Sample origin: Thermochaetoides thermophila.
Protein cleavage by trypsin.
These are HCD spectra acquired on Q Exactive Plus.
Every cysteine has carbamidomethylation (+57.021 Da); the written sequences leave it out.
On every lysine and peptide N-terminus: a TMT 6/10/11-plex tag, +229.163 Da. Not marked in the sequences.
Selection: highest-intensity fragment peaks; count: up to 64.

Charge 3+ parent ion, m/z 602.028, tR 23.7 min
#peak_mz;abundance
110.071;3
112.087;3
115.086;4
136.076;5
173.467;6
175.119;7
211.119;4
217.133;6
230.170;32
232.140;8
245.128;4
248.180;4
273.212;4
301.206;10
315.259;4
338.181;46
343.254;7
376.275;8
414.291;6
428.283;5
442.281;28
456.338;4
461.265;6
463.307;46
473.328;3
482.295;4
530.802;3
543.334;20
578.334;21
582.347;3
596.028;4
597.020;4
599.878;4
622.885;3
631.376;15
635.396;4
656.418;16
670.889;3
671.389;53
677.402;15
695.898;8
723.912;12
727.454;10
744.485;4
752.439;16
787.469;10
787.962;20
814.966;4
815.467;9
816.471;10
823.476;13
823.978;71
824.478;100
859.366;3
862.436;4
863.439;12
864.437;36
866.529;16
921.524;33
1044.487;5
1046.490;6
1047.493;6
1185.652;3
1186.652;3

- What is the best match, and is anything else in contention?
  #1 AIELARPFVDSK (99%)

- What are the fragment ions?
  376.28 -> y1, 463.31 -> y2, 578.33 -> y3, 677.40 -> y4, 824.48 -> y5, 921.52 -> y6, 461.27 -> y6++, 631.38 -> y9++, 695.90 -> y10++, 752.44 -> y11++, 301.21 -> b1, 414.29 -> b2, 543.33 -> b3, 656.42 -> b4, 727.45 -> b5, 442.28 -> b6++, 671.39 -> b10++, 530.80 -> y7-NH3++, 866.53 -> b6-NH3, 482.30 -> b7-NH3++, 273.21 -> a1, 596.03 -> prec-H2O+++, 217.13 -> internal-PF-CO, 245.13 -> internal-PF, 112.09 -> immonium R-NH3, 230.17 -> cleaved tag